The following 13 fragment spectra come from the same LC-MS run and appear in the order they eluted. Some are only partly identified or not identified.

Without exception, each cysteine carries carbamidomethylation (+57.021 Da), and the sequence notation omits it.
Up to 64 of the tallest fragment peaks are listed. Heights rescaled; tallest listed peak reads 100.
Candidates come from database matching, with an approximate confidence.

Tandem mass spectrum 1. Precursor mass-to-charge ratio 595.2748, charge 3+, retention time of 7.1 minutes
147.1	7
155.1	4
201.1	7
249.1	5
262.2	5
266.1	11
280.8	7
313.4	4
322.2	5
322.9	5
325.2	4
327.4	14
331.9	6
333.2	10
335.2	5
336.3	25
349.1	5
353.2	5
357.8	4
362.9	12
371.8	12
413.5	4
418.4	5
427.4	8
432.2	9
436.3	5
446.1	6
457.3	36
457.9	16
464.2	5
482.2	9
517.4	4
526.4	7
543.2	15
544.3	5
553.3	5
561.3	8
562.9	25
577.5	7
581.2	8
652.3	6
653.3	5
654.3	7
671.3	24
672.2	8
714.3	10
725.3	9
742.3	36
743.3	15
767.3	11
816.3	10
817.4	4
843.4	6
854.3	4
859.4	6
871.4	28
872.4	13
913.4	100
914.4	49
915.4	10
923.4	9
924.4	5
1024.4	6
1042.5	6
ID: QREEQAEPD(-18.01)GTEVADK, tentative, 55%; else QREEQAEPDGT(-18.01)EVADK, speculative, 30%
The peaks do not settle the modification site.
What each peak is, assuming the first: y1+ at 147.1, y2+ at 262.2, y3+ at 333.2, b5++ at 336.3, b6++ at 371.8, y4+ at 432.2, b7++ at 436.3, y9++ at 457.3, b4+ at 543.2, b4+ isotope at 544.3, y5+ at 561.3, b5-NH3+ at 654.3, b5+ at 671.3, b5+ isotope at 672.2, a6+ at 714.3, b6-NH3+ at 725.3, b6+ at 742.3, b6+ isotope at 743.3, y8+ at 816.3, y8+ isotope at 817.4, a7+ at 843.4, b7-NH3+ at 854.3, b7+ at 871.4, b7+ isotope at 872.4, y9+ at 913.4, y9+ isotope at 914.4, y10-H2O+ at 1024.4, y10+ at 1042.5

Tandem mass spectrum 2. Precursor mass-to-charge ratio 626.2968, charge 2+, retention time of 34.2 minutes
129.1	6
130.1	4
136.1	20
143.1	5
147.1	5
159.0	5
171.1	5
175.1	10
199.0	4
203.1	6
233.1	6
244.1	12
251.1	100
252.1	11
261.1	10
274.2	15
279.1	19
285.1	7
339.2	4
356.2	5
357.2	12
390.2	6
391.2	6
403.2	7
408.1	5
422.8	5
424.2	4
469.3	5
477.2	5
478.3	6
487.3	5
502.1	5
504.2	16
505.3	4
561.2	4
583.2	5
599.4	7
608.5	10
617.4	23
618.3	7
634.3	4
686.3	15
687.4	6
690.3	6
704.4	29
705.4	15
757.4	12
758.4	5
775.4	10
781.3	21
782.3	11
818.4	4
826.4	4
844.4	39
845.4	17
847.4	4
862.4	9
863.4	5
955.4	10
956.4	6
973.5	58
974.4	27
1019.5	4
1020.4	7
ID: DYES(-18.01)ASLTEVR, good, 85%
What each peak is: Y immonium at 136.1, y1+ at 175.1, a2+ at 251.1, b2-H2O+ at 261.1, y2+ at 274.2, b2+ at 279.1, b3-H2O+ at 390.2, y3+ at 403.2, b3+ at 408.1, y8++ at 422.8, b4+ at 477.2, y4+ at 504.2, y4+ isotope at 505.3, y5-H2O+ at 599.4, y5+ at 617.4, y5+ isotope at 618.3, y6-H2O+ at 686.3, y6+ at 704.4, y6+ isotope at 705.4, y7-H2O+ at 757.4, y7+ at 775.4, y8-H2O+ at 826.4, y8+ at 844.4, y8+ isotope at 845.4, y9-H2O+ at 955.4, y9+ at 973.5, y9+ isotope at 974.4

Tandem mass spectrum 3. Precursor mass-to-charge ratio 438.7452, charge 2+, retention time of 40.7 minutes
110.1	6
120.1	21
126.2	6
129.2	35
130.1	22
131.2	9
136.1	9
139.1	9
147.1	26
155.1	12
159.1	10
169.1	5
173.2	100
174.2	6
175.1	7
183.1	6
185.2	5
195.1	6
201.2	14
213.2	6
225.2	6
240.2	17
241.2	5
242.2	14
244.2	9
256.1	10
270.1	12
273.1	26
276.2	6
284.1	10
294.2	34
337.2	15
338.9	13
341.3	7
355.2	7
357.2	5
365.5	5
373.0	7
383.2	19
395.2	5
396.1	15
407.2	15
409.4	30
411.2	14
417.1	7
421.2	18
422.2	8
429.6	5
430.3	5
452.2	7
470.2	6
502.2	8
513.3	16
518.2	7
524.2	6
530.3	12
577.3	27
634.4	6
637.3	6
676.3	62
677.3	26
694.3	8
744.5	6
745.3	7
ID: S(-18.01)LGTELFK, tentative, 45%; else SLGTE(-18.01)LFK, speculative, 5%
The peaks do not settle the modification site.
What each peak is, assuming the first: F immonium at 120.1, y1-H2O+ at 129.2, y1+ at 147.1, a2+ at 155.1, b2+ at 183.1, b3+ at 240.2, y2-H2O+ at 276.2, y2+ at 294.2, b4+ at 341.3, y3+ at 407.2, b5-H2O+ at 452.2, b5+ at 470.2, y4-H2O+ at 518.2, y5+ at 637.3, y6+ at 694.3

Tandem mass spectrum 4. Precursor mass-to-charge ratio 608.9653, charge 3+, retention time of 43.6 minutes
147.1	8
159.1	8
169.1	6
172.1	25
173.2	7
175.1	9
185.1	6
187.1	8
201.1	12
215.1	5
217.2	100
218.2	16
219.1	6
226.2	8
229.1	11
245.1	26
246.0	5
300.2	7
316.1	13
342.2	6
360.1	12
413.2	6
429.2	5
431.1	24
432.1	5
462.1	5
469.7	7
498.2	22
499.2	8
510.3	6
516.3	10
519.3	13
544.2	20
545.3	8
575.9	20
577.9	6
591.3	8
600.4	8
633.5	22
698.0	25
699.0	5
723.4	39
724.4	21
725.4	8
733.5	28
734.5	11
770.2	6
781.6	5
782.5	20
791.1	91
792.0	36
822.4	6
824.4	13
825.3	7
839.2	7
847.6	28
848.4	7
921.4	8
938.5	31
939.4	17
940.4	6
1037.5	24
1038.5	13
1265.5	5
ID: MLDAEDIVNTPKPD(-18.01)ER, tentative, 60%; else MLDAEDIVNTPKPDE(-18.01)R, speculative, 20%; else MLDAEDIVNT(-18.01)PKPDER, speculative, 5%
The peaks do not settle the modification site.
What each peak is, assuming the first: y1+ at 175.1, y3++ at 201.1, a2+ at 217.2, b2+ at 245.1, b3-H2O+ at 342.2, b3+ at 360.1, b4+ at 431.1, b4+ isotope at 432.1, y8++ at 469.7, y4+ at 498.2, y4+ isotope at 499.2, y9-H2O++ at 510.3, y9++ at 519.3, y10++ at 575.9, b11-H2O++ at 591.3, b11++ at 600.4, y11++ at 633.5, y12++ at 698.0, y6+ at 723.4, y6+ isotope at 724.4, y13++ at 733.5, y14++ at 791.1, y7+ at 824.4, y7+ isotope at 825.3, y15++ at 847.6, y8-NH3+ at 921.4, y8+ at 938.5, y8+ isotope at 939.4, y9+ at 1037.5, y9+ isotope at 1038.5, y11+ at 1265.5

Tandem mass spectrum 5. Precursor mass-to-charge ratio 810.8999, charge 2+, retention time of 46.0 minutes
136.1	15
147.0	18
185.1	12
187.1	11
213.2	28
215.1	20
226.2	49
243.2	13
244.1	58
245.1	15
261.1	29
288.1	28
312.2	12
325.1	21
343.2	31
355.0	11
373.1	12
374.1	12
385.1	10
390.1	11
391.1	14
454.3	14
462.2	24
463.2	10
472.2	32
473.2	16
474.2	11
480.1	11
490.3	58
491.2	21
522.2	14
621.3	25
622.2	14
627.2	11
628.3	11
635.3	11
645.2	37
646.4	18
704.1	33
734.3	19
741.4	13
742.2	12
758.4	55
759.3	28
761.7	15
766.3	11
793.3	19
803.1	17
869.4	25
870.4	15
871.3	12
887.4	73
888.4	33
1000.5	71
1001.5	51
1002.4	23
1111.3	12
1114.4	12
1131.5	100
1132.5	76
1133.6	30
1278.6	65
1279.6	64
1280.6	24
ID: VDKFMIELD(-18.01)GTENK, fair, 80%; else VDKFMIELDGT(-18.01)ENK, speculative, 10%
The peaks do not settle the modification site.
What each peak is, assuming the first: y1+ at 147.0, a2+ at 187.1, b2+ at 215.1, y2-H2O+ at 243.2, y2-NH3+ at 244.1, y2+ at 261.1, b3-H2O+ at 325.1, b3+ at 343.2, y3-NH3+ at 373.1, y3+ at 390.1, a4+ at 462.2, b4-H2O+ at 472.2, b4+ at 490.3, y4+ at 491.2, b5+ at 621.3, y6-NH3+ at 628.3, y6+ at 645.2, y6+ isotope at 646.4, y12++ at 704.1, b6+ at 734.3, y7+ at 758.4, y7+ isotope at 759.3, y8+ at 887.4, y8+ isotope at 888.4, y9+ at 1000.5, y9+ isotope at 1001.5, y10+ at 1131.5, y10+ isotope at 1132.5, y11+ at 1278.6, y11+ isotope at 1279.6

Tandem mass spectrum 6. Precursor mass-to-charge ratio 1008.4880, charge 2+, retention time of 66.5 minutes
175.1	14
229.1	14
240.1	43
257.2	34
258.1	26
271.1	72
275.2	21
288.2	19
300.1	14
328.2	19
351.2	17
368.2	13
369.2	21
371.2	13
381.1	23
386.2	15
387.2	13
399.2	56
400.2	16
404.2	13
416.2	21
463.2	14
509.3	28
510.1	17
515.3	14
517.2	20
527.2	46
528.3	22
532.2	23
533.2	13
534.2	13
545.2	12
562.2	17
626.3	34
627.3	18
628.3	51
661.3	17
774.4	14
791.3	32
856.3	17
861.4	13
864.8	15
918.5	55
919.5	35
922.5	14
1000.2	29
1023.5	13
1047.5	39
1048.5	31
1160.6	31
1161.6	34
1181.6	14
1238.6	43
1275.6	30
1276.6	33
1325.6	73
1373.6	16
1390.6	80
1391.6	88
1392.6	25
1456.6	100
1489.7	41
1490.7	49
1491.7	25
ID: (+27.99)-LEQQVDDLEGSLEQEKK, good, 85%
What each peak is: y2-H2O+ at 257.2, b2+ at 271.1, y2+ at 275.2, a3+ at 371.2, b3-H2O+ at 381.1, y3-H2O+ at 386.2, b3+ at 399.2, b3+ isotope at 400.2, y3+ at 404.2, b4-H2O+ at 509.3, y4-NH3+ or y9-H2O++ at 515.3, b4+ at 527.2, b4+ isotope at 528.3, y4+ at 532.2, b5+ at 626.3, b5+ isotope at 627.3, y5+ at 661.3, y6+ at 774.4, b7+ at 856.3, y7+ at 861.4, y8+ at 918.5, y8+ isotope at 919.5, y9+ at 1047.5, y9+ isotope at 1048.5, y10+ at 1160.6, y11+ at 1275.6, y12-NH3+ at 1373.6, y12+ at 1390.6, y13+ at 1489.7

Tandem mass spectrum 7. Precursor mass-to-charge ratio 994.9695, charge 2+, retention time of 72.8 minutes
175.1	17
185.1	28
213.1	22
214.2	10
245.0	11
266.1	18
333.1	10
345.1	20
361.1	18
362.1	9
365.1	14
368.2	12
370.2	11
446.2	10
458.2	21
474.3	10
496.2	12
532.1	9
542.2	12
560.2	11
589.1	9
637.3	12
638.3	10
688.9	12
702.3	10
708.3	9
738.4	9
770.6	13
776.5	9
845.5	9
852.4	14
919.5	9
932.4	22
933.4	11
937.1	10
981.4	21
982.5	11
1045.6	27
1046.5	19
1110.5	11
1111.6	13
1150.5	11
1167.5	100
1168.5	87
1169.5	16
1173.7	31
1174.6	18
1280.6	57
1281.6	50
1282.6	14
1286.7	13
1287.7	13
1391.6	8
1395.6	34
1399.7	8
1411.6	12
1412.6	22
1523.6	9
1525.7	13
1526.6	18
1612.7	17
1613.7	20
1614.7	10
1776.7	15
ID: VLYSN(+0.98)MLGEENTYLWR, tentative, 40%; else VLYSNMLGEENTYLWR selected as M+1, speculative, 10%; else VLYSNMLGEEN(+0.98)TYLWR, speculative, 10%
What each peak is, assuming the first: y1+ at 175.1, a2+ at 185.1, b2+ at 213.1, y2+ at 361.1, y3+ at 474.3, b5-H2O+ at 560.2, y4+ at 637.3, y5+ at 738.4, y6+ at 852.4, y7+ at 981.4, y7+ isotope at 982.5, y8+ at 1110.5, y9-NH3+ at 1150.5, y9+ at 1167.5, y9+ isotope at 1168.5, y10+ at 1280.6, y10+ isotope at 1281.6, y11+ at 1411.6, y12+ at 1526.6, y13+ at 1613.7, y13+ isotope at 1614.7, y14+ at 1776.7

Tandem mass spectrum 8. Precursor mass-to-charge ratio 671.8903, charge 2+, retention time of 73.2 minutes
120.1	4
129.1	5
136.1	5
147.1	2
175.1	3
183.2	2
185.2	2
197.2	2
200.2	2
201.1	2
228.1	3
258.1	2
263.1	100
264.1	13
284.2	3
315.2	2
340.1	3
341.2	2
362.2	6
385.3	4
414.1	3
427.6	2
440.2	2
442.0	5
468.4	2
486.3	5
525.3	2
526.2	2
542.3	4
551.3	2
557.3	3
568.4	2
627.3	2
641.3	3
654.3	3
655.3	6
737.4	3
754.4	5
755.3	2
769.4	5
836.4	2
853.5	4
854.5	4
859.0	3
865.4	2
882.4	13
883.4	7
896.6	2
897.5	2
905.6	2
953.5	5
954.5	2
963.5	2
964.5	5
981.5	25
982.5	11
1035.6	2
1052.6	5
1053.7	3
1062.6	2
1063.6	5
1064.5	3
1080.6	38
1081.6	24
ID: KVGEQLNLVVPF, firm, 99%
What each peak is: F immonium at 120.1, a2+ at 200.2, b2+ at 228.1, y2+ at 263.1, y3+ at 362.2, b4+ at 414.1, b5-NH3+ at 525.3, b5+ at 542.3, b6+ at 655.3, b7+ at 769.4, b8-NH3+ at 865.4, b8+ at 882.4, b8+ isotope at 883.4, a9+ at 953.5, b9-H2O+ at 963.5, b9-NH3+ at 964.5, b9+ at 981.5, b9+ isotope at 982.5, a10+ at 1052.6, b10-H2O+ at 1062.6, b10-NH3+ at 1063.6, b10-NH3+ isotope at 1064.5, b10+ at 1080.6, b10+ isotope at 1081.6

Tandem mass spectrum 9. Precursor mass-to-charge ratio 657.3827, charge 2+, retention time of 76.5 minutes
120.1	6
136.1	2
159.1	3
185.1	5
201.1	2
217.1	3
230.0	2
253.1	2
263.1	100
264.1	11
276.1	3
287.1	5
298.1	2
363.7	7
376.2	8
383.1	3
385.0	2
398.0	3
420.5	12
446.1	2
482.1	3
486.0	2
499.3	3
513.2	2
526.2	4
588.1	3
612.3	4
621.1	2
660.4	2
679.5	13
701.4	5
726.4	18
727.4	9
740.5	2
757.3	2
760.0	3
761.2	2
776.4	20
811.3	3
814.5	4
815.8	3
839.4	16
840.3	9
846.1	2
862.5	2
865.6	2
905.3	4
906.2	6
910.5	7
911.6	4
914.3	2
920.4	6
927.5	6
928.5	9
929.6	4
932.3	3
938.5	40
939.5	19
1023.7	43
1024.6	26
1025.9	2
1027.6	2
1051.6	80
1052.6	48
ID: RVGEAVNLVIPF, firm, 99%
What each peak is: F immonium at 120.1, y2+ at 263.1, y3+ at 376.2, b8++ at 420.5, b5+ at 513.2, b6+ at 612.3, b7+ at 726.4, b7+ isotope at 727.4, b8+ at 839.4, b8+ isotope at 840.3, b9-H2O+ at 920.4, b9+ at 938.5, b9+ isotope at 939.5, b10+ at 1051.6, b10+ isotope at 1052.6

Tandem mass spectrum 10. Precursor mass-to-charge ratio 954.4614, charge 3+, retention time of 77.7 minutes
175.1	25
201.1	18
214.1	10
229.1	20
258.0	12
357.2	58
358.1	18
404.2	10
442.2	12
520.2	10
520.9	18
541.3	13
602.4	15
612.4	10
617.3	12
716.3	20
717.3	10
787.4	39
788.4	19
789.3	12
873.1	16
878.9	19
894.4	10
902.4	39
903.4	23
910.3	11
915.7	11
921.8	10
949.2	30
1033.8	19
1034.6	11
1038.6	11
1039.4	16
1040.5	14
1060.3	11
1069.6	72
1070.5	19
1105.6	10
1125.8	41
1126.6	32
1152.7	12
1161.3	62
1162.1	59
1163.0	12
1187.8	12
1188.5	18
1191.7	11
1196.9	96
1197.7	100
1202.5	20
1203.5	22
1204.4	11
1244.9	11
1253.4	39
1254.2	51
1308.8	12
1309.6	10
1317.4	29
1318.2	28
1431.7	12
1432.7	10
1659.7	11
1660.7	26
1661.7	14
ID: VEQIAAIAQELNELDYHDAVNVNDR with a sodium ion in place of a proton (+21.982 Da) (unlocalised), good, 90%
What each peak is: y1+ at 175.1, a2+ at 201.1, b2+ at 229.1, b3+ at 357.2, b3+ isotope at 358.1, y3+ at 404.2, a4+ at 442.2, y9++ at 520.2, b5+ at 541.3, b6+ at 612.4, y5+ at 617.3, y6+ at 716.3, y6+ isotope at 717.3, y7+ at 787.4, y7+ isotope at 788.4, y15++ at 894.4, y8+ at 902.4, y8+ isotope at 903.4, y24+++ at 921.8, y17++ at 1033.8, y9+ at 1039.4, y19++ at 1125.8, y20++ at 1161.3, b11+ at 1188.5, y21++ at 1196.9, y10+ at 1202.5, y22++ at 1253.4, y11+ or y23++ at 1317.4, b13+ at 1431.7, b13+ isotope at 1432.7, b15+ at 1659.7

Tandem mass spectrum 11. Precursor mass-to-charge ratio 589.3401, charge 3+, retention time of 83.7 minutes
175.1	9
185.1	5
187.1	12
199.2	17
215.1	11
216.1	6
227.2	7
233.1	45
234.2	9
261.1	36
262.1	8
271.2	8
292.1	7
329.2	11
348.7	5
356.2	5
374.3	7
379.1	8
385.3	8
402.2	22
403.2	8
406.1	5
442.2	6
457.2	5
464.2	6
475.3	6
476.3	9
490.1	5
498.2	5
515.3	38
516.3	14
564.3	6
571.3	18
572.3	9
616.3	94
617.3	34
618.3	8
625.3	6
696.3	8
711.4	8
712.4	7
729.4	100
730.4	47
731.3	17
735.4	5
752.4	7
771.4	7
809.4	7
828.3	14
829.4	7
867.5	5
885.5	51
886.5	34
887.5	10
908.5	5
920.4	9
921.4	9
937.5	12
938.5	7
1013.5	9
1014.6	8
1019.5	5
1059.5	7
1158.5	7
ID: FLITNYQGVLTLNIR selected as M+1, firm, 99%
What each peak is: y1+ at 175.1, a2+ at 233.1, b2+ at 261.1, y2-NH3+ at 271.2, b3-H2O+ at 356.2, b3+ at 374.3, y3-NH3+ at 385.3, y3+ at 402.2, y3+ isotope at 403.2, b4-H2O+ at 457.2, b4+ at 475.3, y4+ at 515.3, y4+ isotope at 516.3, b5-H2O+ at 571.3, b5-H2O+ isotope at 572.3, y5+ at 616.3, y5+ isotope at 617.3, y12++ at 696.3, y6-H2O+ at 711.4, y6+ at 729.4, y6+ isotope at 730.4, b6-NH3+ at 735.4, b6+ at 752.4, y14++ at 809.4, y8-H2O+ at 867.5, y8+ at 885.5, y8+ isotope at 886.5, b8-NH3+ at 920.4, b8+ at 937.5, b8+ isotope at 938.5, y9+ at 1013.5, b9-NH3+ at 1019.5

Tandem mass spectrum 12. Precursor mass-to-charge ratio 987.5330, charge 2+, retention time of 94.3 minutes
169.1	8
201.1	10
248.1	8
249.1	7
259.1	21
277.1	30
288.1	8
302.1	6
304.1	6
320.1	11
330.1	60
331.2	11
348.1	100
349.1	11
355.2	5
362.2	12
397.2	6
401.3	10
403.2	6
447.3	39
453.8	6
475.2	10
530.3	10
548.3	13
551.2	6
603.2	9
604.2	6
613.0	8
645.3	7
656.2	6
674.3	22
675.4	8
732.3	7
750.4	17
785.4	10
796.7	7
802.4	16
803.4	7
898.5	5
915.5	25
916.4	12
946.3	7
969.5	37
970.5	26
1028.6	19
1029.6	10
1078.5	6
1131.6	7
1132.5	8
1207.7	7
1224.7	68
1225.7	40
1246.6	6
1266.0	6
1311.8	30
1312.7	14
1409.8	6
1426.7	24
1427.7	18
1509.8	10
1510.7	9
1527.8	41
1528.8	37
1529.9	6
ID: (+27.99)-FTAVTDSPVLLQAQLNTK, good, 85%
What each peak is: y2+ at 248.1, b2-H2O+ at 259.1, b2+ at 277.1, a3+ at 320.1, b3-H2O+ at 330.1, b3+ at 348.1, y3+ at 362.2, b4+ at 447.3, y4+ at 475.2, b5-H2O+ at 530.3, b5+ at 548.3, y5+ at 603.2, y11++ at 613.0, b6-H2O+ at 645.3, y6+ at 674.3, y6+ isotope at 675.4, b7-H2O+ at 732.3, b7+ at 750.4, y7-NH3+ at 785.4, y7+ at 802.4, y7+ isotope at 803.4, y8-NH3+ at 898.5, y8+ at 915.5, y8+ isotope at 916.4, b9+ at 946.3, y9+ at 1028.6, y9+ isotope at 1029.6, y11-NH3+ at 1207.7, y11+ at 1224.7, y11+ isotope at 1225.7, y12+ at 1311.8, y12+ isotope at 1312.7, y13-NH3+ at 1409.8, y13+ at 1426.7, y13+ isotope at 1427.7, y14-H2O+ at 1509.8, y14+ at 1527.8, y14+ isotope at 1528.8

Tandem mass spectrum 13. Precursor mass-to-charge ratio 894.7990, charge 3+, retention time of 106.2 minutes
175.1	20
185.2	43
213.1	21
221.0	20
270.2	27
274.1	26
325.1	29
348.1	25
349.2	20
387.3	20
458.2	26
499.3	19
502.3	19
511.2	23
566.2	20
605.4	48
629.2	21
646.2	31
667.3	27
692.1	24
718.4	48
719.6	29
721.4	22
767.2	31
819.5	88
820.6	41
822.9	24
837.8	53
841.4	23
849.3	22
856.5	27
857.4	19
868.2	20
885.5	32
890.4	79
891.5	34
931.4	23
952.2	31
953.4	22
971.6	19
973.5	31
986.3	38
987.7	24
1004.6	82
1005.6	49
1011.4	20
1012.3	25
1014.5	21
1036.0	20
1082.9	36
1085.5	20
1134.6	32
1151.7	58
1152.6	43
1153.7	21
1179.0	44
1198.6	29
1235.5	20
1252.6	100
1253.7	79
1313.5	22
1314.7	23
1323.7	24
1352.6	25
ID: LVGMNMPLNSDGTVTFNATLFALVR selected as M+1, good, 90%
What each peak is: y1+ at 175.1, a2+ at 185.2, b2+ at 213.1, b3+ at 270.2, y2+ at 274.1, y3+ at 387.3, y4+ at 458.2, y5+ at 605.4, b6-NH3+ at 629.2, b6+ at 646.2, y6+ at 718.4, y7+ at 819.5, y7+ isotope at 820.6, b8+ or y16++ at 856.5, y8+ at 890.4, y8+ isotope at 891.5, b19-H2O++ at 973.5, y9+ at 1004.6, y9+ isotope at 1005.6, y10+ at 1151.7, y10+ isotope at 1152.6, y11+ at 1252.6, y11+ isotope at 1253.7, b13-NH3+ at 1313.5

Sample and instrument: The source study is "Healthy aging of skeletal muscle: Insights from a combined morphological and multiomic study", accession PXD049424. The sample analysed here came from Homo sapiens. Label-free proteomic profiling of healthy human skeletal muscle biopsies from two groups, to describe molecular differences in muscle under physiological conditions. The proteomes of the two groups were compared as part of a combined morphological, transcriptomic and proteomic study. Experimental condition: material: skeletal muscle biopsy; clinical group: healthy (no neuromuscular disorder); extract: whole tissue protein lysate, tryptic digest. Cleaved with trypsin. Which instrument and fragmentation? Orbitrap Fusion Lumos and HCD. Fragment m/z values are accurate only to about 0.5.